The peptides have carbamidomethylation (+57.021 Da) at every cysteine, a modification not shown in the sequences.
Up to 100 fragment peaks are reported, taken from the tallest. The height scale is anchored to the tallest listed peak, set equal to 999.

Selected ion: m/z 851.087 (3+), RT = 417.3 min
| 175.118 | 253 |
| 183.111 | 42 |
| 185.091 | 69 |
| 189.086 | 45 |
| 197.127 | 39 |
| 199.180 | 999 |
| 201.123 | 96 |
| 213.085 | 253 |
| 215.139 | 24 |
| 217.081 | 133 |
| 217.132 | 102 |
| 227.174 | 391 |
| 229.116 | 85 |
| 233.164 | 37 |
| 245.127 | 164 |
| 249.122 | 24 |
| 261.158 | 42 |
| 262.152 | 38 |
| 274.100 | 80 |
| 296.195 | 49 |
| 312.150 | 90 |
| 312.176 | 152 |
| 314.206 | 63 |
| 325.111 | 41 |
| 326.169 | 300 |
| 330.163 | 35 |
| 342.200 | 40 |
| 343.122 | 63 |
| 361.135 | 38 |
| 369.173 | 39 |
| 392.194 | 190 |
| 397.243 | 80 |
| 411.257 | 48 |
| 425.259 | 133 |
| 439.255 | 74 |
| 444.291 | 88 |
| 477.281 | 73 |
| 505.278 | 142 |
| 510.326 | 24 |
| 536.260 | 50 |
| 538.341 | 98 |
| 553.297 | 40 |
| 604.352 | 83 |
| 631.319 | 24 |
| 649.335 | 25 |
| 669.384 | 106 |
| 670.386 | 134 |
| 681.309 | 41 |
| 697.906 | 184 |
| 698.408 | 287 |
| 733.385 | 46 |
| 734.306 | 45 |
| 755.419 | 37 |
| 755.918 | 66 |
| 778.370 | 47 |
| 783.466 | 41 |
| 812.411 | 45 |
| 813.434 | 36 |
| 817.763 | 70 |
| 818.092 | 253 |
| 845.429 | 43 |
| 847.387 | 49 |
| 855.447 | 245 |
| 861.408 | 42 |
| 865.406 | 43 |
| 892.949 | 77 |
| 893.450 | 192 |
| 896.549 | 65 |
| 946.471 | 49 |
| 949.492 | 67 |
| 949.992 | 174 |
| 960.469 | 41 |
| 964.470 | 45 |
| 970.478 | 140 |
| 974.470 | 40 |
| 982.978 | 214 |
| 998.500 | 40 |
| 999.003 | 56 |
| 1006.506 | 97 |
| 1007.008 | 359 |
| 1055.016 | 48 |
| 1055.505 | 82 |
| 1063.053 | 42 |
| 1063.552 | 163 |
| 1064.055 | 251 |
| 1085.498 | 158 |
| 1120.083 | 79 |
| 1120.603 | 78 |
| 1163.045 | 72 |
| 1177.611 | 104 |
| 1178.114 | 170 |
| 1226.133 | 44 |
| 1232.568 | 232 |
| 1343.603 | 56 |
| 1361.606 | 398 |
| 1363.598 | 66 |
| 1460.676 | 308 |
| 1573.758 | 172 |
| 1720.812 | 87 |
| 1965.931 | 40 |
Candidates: {"ILSEGSPFFLVEFDDGEMLLHR": 0.99}
Elemental formula: C117H175N27O35S | Share of listed intensity explained: 52% | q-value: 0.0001 | Order not fixed by the main ion series: E4-S6, P7-F8, G16-E17
Identified fragments: 175.12 is y1; 312.18 is y2; 425.26 is y3; 538.34 is y4; 669.38 is y5; 855.45 is y7; 970.48 is y8; 1085.50 is y9; 1232.57 is y10; 1361.61 is y11; 681.31 is y11++; 1460.68 is y12; 1573.76 is y13; 1720.81 is y14; 982.98 is y16++; 1163.05 is y20++; 227.17 is b2; 314.21 is b3; 1343.60 is y11-H2O; 974.47 is y16-NH3++; 296.20 is b3-H2O; 960.47 is b9-H2O; 199.18 is a2; 183.11 is int(LS-H2O); 185.09 is int(SP); 189.09 is int(SE-CO); 201.12 is int(LS); 217.08 is int(SE); 217.13 is int(PF-CO); 229.12 is int(VE); 233.16 is int(FL-CO); 245.13 is int(PF); 261.16 is int(FL); 274.10 is int(SEG); 330.16 is int(LSE); 342.20 is int(LVE); 361.14 is int(SEGS); 392.19 is int(PFF); 505.28 is int(PFFL); 733.39 is int(PFFLVE)

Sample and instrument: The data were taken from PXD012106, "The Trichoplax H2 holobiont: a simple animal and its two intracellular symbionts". The sample under study is from Trichoplax sp. H2. Digestion enzyme: trypsin. Which instrument and fragmentation? Q Exactive and HCD.